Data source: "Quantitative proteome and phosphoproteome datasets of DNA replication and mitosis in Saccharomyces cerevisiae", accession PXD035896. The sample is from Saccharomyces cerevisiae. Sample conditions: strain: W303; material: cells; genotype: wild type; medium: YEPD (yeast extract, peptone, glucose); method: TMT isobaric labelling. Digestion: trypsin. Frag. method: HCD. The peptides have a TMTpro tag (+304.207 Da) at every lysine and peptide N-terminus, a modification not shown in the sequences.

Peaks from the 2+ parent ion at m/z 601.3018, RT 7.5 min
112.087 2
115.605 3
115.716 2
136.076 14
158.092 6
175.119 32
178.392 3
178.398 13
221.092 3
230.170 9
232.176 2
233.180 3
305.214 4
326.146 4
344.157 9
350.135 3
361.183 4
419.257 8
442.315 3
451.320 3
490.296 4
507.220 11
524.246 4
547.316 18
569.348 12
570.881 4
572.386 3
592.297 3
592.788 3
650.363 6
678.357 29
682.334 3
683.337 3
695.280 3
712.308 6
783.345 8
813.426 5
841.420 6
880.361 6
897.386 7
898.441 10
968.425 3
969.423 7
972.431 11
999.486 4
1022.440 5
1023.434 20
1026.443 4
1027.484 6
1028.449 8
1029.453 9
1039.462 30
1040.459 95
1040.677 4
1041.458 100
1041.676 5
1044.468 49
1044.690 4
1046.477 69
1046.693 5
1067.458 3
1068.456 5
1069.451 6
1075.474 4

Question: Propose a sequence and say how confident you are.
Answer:
1. NAGMYGER | 0.99

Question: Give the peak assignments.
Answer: {"y1": 175.119, "b4": 678.357, "b3": 547.316, "imm. Y": 136.076, "y4-NH3": 507.220, "b6": 898.441, "y3-NH3": 344.157, "y7": 783.345, "b1": 419.257, "y1-NH3": 158.092, "b5": 841.420, "a4": 650.363, "b7": 1027.484, "y6": 712.308, "a5": 813.426, "b2": 490.296, "y3": 361.183, "a7": 999.486, "cleaved tag": 305.214, "y4": 524.246, "int(YGE)": 350.135, "prec-NH3²⁺": 592.788, "prec-H2O²⁺": 592.297, "y6-NH3": 695.280, "imm. R-NH3": 112.087}

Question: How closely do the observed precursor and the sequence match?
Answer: theoretical_mz=601.3014; error=+0.7 ppm.

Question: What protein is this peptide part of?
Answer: Aspartate aminotransferase, cytoplasmic (AAT2, P23542), residues 256 to 263.